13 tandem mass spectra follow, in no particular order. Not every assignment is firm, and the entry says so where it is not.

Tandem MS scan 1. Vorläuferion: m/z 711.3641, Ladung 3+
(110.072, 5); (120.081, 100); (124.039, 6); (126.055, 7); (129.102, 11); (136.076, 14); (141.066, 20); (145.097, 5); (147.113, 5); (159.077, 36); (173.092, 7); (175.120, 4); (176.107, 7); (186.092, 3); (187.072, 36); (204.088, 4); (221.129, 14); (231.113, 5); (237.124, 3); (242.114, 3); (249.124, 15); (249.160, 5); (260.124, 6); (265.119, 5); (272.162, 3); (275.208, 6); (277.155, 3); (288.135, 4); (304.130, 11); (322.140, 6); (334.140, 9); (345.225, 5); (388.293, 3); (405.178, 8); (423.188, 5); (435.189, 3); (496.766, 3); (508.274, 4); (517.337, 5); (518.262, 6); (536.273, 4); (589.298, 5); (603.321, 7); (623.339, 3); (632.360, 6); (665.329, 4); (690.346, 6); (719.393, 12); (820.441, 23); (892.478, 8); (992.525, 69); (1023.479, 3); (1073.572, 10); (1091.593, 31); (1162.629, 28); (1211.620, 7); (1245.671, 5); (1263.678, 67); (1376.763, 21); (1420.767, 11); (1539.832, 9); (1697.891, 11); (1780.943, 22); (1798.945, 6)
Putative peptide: no peptide assigned

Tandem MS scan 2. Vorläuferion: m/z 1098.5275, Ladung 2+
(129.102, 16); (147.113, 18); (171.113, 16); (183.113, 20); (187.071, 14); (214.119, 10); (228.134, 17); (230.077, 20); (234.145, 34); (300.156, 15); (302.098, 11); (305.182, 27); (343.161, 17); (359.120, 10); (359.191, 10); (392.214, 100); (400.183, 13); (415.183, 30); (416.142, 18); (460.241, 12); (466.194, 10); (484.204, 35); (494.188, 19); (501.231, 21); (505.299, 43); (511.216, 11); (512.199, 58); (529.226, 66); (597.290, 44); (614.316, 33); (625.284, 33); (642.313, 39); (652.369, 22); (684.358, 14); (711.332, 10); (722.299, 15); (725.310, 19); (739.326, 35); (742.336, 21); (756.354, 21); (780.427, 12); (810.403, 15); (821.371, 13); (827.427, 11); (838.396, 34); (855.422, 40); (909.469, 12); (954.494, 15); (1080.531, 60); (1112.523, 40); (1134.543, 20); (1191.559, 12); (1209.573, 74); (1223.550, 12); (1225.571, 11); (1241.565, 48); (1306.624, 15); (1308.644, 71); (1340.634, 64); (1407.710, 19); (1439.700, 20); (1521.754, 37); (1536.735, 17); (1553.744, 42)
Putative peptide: no peptide assigned

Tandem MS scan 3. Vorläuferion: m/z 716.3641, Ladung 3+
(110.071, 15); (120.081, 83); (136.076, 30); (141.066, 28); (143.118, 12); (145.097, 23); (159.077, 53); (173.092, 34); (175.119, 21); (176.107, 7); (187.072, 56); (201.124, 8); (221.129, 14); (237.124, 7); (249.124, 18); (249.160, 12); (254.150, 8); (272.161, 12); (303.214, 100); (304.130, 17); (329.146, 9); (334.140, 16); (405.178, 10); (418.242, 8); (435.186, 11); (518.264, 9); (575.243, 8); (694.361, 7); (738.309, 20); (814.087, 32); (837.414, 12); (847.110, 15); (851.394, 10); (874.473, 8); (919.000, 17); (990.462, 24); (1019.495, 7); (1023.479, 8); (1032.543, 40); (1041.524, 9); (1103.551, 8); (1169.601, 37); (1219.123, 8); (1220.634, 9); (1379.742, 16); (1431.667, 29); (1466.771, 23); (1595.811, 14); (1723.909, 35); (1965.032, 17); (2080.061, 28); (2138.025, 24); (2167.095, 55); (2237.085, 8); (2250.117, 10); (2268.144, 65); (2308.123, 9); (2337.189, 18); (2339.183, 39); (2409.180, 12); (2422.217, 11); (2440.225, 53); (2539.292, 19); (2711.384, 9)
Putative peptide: unassigned

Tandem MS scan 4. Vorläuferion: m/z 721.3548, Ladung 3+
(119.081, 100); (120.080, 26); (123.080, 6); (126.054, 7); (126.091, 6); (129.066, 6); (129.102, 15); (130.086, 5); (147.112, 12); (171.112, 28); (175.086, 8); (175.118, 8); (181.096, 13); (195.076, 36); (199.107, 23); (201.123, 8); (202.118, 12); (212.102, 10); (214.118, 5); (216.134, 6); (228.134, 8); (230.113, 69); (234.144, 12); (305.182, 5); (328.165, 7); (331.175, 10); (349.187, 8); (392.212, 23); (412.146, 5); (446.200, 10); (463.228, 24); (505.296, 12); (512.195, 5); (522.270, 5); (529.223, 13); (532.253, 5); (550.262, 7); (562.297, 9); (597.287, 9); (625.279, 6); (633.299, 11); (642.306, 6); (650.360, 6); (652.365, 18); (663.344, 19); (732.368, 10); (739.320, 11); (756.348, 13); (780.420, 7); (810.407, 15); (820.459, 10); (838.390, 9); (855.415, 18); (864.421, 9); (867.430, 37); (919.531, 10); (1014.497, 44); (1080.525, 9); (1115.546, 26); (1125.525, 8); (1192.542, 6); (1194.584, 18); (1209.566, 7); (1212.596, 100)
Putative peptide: [Delta:H(2)C(2)]-ATTPLYHGFKEVEENWSK [tentative]
Fragment annotation:
120.080	immonium F
129.102	y1-H2O
130.086	y1-NH3
147.112	y1
171.112	a2
181.096	b2-H2O
199.107	b2
216.134	y2-H2O
234.144	y2
810.407	b7
867.430	b8
1014.497	b9

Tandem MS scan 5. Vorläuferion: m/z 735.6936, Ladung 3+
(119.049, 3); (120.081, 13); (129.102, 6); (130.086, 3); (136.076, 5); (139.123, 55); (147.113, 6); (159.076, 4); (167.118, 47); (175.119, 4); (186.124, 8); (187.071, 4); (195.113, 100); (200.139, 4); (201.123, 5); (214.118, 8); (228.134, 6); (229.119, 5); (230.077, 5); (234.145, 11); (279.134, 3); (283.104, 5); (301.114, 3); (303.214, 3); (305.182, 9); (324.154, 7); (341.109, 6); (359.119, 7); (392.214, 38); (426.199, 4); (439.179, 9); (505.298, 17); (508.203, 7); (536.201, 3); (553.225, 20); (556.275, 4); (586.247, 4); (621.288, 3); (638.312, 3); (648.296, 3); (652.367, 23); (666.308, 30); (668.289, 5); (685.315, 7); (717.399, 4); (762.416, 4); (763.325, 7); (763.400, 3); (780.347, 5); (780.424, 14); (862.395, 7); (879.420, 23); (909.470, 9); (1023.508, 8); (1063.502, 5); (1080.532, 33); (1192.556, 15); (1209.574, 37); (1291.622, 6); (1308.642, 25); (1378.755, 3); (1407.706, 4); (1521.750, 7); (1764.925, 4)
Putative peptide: ADAAPDEKVLDSGFREIEN[Deamidated]K [leaning]
Fragment annotation:
120.081	immonium F
129.102	y1-H2O
130.086	y1-NH3
147.113	y1
159.076	a2
187.071	b2
426.199	b5
780.347	b8-H2O
879.420	b9-H2O
1063.502	y9-NH3
1080.532	y9
1291.622	y11-NH3
1308.642	y11
1407.706	y12

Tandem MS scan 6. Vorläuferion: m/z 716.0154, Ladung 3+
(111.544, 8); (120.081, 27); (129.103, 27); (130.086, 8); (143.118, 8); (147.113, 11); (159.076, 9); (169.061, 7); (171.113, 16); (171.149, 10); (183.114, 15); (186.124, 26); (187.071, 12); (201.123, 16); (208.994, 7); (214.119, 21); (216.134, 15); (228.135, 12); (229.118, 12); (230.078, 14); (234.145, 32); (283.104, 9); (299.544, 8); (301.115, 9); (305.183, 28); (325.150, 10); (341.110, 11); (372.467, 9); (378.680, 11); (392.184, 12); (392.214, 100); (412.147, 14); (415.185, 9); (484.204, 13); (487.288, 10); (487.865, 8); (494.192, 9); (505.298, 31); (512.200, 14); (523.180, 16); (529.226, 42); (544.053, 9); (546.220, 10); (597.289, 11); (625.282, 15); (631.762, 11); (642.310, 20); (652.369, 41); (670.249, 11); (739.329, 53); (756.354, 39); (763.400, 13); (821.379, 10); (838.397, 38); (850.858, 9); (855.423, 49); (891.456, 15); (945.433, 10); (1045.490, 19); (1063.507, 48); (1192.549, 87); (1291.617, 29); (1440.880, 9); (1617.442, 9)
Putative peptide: LGEDNINVVEGN[Ammonia-loss]EQFISASK [tentative]; alternatively LGEDNINVVEGNEQ[Ammonia-loss]FISASK [doubtful]
Fragment annotation (first sequence):
120.081	immonium F
129.103	y1-H2O
130.086	y1-NH3
143.118	a2
147.113	y1
159.076	internal SA
169.061	internal GE-H2O
171.113	b2
183.114	internal IS-H2O
186.124	internal NV-CO
187.071	internal GE
201.123	internal IS
214.119	internal NV
216.134	y2-H2O
228.135	internal NI
229.118	internal VE
230.078	internal DN
234.145	y2
305.183	y3
392.214	y4
412.147	internal GN[Ammonia-loss]EQ
415.185	b4
487.288	y5-H2O
505.298	y5
512.200	b5-NH3
529.226	b5
625.282	b6-NH3
642.310	b6
652.369	y6
739.329	b7-NH3
756.354	b7
763.400	y7-NH3
838.397	b8-NH3
855.423	b8
891.456	y8-H2O
1045.490	y10-H2O
1063.507	y10
1192.549	y11
1291.617	y12

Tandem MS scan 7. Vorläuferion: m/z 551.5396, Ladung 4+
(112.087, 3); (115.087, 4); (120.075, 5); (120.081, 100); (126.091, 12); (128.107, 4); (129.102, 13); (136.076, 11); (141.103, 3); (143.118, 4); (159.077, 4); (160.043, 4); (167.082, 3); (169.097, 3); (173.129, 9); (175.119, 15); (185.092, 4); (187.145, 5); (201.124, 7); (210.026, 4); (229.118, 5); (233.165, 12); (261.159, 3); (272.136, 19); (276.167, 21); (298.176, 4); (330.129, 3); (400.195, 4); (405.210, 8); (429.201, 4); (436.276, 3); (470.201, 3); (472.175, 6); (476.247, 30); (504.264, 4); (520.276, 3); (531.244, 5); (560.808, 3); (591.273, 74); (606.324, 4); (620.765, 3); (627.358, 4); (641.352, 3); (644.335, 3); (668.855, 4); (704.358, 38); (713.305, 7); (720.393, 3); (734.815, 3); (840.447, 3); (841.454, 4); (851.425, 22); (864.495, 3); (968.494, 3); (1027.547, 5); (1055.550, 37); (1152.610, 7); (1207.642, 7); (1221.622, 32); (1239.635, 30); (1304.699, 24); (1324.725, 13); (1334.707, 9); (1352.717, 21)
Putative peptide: RN[Deamidated]QKVVEEAPSIFLDAETR [fairly confident]
Mass error: +0.6 ppm
Fragment annotation:
112.087	immonium R-NH3
120.081	immonium F
141.103	internal AP-CO
167.082	internal PS-H2O
169.097	internal AP
173.129	internal SI-CO
175.119	y1
185.092	internal PS
201.124	internal SI
229.118	internal VE
233.165	internal IF-CO
261.159	internal IF
272.136	b2
276.167	y2
298.176	internal PSI
330.129	internal EEA
400.195	b3
405.210	y3
429.201	internal VEEA
476.247	y4
591.273	y5
627.358	b5
704.358	y6
851.425	y7
1027.547	a9
1055.550	b9
1152.610	b10
1221.622	b11-H2O
1239.635	b11
1324.725	a12
1334.707	b12-H2O
1352.717	b12

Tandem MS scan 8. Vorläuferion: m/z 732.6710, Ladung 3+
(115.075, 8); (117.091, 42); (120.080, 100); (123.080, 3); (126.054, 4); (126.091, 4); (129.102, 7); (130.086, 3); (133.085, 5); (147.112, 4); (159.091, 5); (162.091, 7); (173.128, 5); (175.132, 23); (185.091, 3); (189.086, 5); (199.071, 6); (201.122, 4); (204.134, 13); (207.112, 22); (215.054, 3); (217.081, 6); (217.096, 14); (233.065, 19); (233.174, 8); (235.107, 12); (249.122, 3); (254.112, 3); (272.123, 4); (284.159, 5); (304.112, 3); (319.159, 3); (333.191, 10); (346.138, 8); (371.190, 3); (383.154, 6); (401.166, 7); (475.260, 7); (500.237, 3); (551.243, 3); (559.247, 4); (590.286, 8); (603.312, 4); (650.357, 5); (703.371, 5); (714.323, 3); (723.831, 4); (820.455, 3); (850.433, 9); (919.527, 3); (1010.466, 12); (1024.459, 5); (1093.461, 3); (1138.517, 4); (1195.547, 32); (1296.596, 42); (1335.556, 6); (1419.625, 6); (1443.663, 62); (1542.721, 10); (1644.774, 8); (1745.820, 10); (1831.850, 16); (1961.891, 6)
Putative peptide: FSESTTVFTGQC[Carbamidomethyl]FIDRN[Deamidated]GK isolated at M+1 [fairly confident]
Fragment annotation:
120.080	immonium F
129.102	y1-H2O
130.086	y1-NH3
147.112	y1
173.128	internal TV-CO
189.086	internal ST
199.071	internal SE-H2O
201.122	internal TV
204.134	y2
207.112	a2
217.081	internal SE
217.096	b2-H2O
235.107	b2
249.122	internal FT
304.112	internal SES
319.159	y3
346.138	b3-H2O
475.260	y4
590.286	y5
703.371	y6
850.433	y7
1010.466	y8
1024.459	y18++
1138.517	y9
1195.547	y10
1296.596	y11
1443.663	y12
1542.721	y13
1831.850	y16

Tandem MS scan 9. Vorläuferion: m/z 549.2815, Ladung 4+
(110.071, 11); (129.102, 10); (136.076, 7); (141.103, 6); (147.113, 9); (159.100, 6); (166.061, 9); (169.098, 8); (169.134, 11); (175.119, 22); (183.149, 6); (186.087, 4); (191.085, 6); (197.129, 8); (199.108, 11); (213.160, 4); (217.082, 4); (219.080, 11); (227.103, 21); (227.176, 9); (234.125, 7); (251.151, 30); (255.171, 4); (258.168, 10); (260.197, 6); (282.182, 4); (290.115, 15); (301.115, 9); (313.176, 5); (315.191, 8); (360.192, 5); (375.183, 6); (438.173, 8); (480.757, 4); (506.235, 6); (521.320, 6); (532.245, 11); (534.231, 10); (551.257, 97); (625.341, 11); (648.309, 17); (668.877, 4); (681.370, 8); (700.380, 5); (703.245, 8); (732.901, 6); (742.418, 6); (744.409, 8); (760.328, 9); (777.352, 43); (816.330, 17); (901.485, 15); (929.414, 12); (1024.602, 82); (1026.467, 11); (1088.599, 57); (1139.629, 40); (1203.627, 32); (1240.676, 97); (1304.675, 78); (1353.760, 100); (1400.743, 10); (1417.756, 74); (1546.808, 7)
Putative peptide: IHN[Deamidated]ANPELTDGQIQAM[Oxidation]LRR [tentative]; alternatively IHNAN[Deamidated]PELTDGQIQAM[Oxidation]LRR [doubtful]
Fragment annotation (first sequence):
110.071	immonium H
175.119	y1
186.087	internal AN
191.085	internal AM[Oxidation]-CO
199.108	internal PE-CO
217.082	internal TD
219.080	internal AM[Oxidation]
227.103	internal PE
251.151	b2
301.115	internal N[Deamidated]AN
438.173	internal HN[Deamidated]AN
534.231	b5-NH3
551.257	b5
648.309	b6
700.380	y12-H2O++
760.328	b7-NH3
777.352	b7
1024.602	y9-CH4SO
1088.599	y9
1139.629	y10-CH4SO
1203.627	y10
1240.676	y11-CH4SO
1304.675	y11
1353.760	y12-CH4SO
1400.743	y12-NH3
1417.756	y12
1546.808	y13

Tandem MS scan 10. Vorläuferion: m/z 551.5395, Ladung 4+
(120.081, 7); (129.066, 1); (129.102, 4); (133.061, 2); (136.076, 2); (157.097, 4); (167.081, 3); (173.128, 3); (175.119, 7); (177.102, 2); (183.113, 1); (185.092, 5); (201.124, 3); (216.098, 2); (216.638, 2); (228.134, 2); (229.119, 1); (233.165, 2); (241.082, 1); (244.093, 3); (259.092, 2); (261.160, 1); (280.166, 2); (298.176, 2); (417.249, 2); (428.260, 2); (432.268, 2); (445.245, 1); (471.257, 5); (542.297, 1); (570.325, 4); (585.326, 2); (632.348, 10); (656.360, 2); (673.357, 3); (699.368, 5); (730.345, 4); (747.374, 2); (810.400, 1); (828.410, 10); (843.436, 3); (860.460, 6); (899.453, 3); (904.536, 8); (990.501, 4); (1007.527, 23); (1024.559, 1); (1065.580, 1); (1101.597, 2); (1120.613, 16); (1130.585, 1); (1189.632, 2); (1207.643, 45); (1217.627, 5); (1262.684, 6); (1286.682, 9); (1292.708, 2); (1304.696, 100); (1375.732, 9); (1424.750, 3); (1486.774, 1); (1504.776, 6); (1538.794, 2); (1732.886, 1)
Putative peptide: N[Deamidated]QKVVEEAPSIFLDAETRR [leaning]; alternatively NQ[Deamidated]KVVEEAPSIFLDAETRR [doubtful]
Fragment annotation (first sequence):
120.081	immonium F
157.097	internal PS-CO
167.081	internal PS-H2O
173.128	internal SI-CO
175.119	y1
183.113	internal SI-H2O
185.092	internal PS
201.124	internal SI
216.098	a2
216.638	y3++
229.119	internal VE
233.165	internal IF-CO
241.082	internal EE-H2O
244.093	b2
259.092	internal EE
261.160	internal IF
280.166	internal PSI-H2O
298.176	internal PSI
432.268	y3
445.245	internal PSIF
471.257	b4
570.325	b5
632.348	y5
673.357	internal PSIFLD
699.368	b6
730.345	y6-NH3
747.374	y6
810.400	b7-H2O
828.410	b7
843.436	y7-NH3
860.460	y7
899.453	b8
990.501	y8-NH3
1007.527	y8
1120.613	y9
1189.632	y10-H2O
1207.643	y10
1286.682	y11-H2O
1304.696	y11
1375.732	y12
1486.774	y13-H2O
1504.776	y13
1732.886	y15

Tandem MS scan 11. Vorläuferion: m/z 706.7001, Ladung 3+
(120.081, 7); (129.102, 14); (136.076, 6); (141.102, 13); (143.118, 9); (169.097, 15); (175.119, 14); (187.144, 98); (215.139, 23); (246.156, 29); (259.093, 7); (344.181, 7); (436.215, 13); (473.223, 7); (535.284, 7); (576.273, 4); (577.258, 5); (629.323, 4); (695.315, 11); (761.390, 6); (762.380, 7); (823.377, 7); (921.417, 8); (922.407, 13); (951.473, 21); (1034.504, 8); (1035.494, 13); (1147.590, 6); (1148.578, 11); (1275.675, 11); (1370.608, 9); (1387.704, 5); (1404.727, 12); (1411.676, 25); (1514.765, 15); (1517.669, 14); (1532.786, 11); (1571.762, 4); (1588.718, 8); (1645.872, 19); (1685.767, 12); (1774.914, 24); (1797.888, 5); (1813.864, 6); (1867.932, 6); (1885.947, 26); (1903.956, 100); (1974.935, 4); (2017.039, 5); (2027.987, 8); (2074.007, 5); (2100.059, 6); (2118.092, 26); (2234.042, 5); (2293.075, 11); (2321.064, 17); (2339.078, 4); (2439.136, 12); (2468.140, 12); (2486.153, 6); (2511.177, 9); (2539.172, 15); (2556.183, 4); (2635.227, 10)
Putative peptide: TIEELQQKILC[Carbamidomethyl]GKSEN[Deamidated]AR [fairly confident]; alternatively TIEELQQ[Deamidated]KILC[Carbamidomethyl]GKSENAR [doubtful]
Mass error: -0.1 ppm
Fragment annotation (first sequence):
175.119	y1
187.144	a2
215.139	b2
246.156	y2
259.093	internal EE
344.181	b3
473.223	b4
577.258	y5
762.380	y7
922.407	y8
1035.494	y9
1148.578	y10
1387.704	y12-NH3
1404.727	y12
1514.765	y13-H2O
1532.786	y13
1645.872	y14
1774.914	y15
1885.947	y16-H2O
1903.956	y16
2017.039	y17
2118.092	precursor

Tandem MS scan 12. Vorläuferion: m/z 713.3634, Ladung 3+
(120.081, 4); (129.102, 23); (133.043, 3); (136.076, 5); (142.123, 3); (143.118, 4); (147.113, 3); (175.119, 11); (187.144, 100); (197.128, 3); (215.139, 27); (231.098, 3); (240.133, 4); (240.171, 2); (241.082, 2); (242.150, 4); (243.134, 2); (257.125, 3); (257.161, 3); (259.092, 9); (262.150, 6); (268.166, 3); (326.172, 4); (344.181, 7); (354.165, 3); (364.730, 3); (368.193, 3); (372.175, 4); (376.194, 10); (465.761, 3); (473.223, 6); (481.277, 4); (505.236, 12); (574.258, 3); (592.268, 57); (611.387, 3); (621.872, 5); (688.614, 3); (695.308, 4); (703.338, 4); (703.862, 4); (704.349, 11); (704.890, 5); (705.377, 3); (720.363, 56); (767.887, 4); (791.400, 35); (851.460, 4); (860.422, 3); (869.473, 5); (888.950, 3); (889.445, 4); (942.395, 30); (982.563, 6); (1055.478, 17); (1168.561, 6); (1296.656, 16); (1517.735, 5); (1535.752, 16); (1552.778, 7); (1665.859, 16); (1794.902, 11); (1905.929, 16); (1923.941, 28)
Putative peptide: TIEELQQKILC[Trioxidation]SKSENAR [fairly confident]
Mass error: -0.1 ppm
Fragment annotation:
175.119	y1
187.144	a2
197.128	b2-H2O
215.139	b2
231.098	internal EE-CO
241.082	internal EE-H2O
242.150	internal LQ
243.134	internal IE
257.125	internal QQ
257.161	internal QK
259.092	internal EE
326.172	b3-H2O
344.181	b3
354.165	internal IEE-H2O
372.175	internal IEE
473.223	b4
703.862	y12-H2O++
704.349	y12-NH3++
767.887	y13-H2O++
791.400	y7
888.950	y15-H2O++
889.445	y15-NH3++
942.395	y8
1055.478	y9
1168.561	y10
1296.656	y11
1535.752	y13-NH3
1552.778	y13
1665.859	y14
1794.902	y15
1905.929	y16-H2O
1923.941	y16

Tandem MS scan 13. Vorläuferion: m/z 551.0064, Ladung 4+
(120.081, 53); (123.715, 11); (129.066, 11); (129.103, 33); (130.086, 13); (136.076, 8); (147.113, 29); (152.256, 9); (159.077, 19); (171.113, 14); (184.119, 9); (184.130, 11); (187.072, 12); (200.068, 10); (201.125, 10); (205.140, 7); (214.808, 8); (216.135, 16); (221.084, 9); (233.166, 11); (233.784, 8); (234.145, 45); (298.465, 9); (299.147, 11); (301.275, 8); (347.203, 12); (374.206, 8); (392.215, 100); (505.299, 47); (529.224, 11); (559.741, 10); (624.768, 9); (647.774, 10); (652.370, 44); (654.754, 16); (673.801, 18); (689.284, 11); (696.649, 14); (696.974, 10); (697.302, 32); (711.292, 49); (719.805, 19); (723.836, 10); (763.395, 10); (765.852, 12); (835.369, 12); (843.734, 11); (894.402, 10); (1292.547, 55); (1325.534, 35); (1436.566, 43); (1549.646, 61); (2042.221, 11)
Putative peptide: LGEDNINVVEGNEQFISASK and a calcium ion in place of two protons (+37.947 Da), position not fixed by the fragments [tentative]
Fragment annotation:
120.081	immonium F
129.103	y1-H2O
130.086	y1-NH3
147.113	y1
159.077	internal SA
171.113	b2
187.072	internal GE
201.125	internal IS
216.135	y2-H2O
234.145	y2
374.206	y4-H2O
392.215	y4
505.299	y5
529.224	b5
559.741	y10++
652.370	y6
673.801	y12++
763.395	y7-NH3
1549.646	b14

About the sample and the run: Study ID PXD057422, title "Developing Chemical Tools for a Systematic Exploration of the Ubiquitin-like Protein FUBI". Species sampled: Homo sapiens. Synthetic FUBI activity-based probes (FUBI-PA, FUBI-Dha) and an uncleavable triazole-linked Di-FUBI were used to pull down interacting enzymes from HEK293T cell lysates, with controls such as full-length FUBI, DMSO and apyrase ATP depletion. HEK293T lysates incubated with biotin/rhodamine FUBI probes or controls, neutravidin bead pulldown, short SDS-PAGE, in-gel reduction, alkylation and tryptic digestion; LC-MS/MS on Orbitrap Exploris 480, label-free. The proteins had been digested by trypsin. The measurements were made on Orbitrap Exploris 480. Charge deconvolution was applied to those fragments whose charge was readable.